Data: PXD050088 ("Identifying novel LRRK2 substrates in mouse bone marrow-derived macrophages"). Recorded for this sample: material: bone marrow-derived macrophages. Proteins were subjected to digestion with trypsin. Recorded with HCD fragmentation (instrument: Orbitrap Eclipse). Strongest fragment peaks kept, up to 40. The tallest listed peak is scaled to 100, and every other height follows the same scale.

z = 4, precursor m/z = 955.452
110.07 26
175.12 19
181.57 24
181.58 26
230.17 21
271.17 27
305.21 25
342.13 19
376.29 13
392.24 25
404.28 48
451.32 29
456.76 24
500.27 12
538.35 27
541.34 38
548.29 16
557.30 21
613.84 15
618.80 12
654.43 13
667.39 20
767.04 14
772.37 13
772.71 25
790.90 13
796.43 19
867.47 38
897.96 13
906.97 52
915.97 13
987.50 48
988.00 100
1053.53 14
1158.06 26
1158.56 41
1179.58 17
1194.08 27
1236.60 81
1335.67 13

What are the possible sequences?
[+304.2071]-VHLEESNLSYREPDPEDAVGGS[+79.9663]GEAEEHLIR
How sure: 99%

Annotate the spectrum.
| m/z | ion |
|---|---|
| 110.07 | imm H |
| 175.12 | y1 |
| 271.17 | b2^2+ |
| 305.21 | intact tag |
| 342.13 | int EPD |
| 376.29 | a1 |
| 392.24 | b4^2+ |
| 404.28 | b1 |
| 456.76 | b5^2+ |
| 500.27 | b6^2+ |
| 538.35 | y4 |
| 541.34 | b2 |
| 548.29 | b7-H2O^2+ |
| 557.30 | b7^2+ |
| 613.84 | b8^2+ |
| 618.80 | y12-H3PO4^2+ |
| 654.43 | b3 |
| 667.39 | y5 |
| 772.37 | b17^3+ |
| 772.71 | b17^3+ iso1 |
| 796.43 | y6 |
| 867.47 | y7 |
| 987.50 | b14^2+ |
| 988.00 | b14^2+ iso1 |
| 1053.53 | y9 |
| 1158.06 | b17^2+ |
| 1158.56 | b17^2+ iso1 |
| 1179.58 | y11-H3PO4 |
| 1236.60 | y12-H3PO4 |
| 1335.67 | y13-H3PO4 |

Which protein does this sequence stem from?
Lymphocyte-specific protein 1 (Lsp1, P19973), residues 131 to 161.

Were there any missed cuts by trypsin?
Yes, 1; the enzyme did not cut after R11.

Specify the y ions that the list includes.
y1, y4, y5, y6, y7 and y9.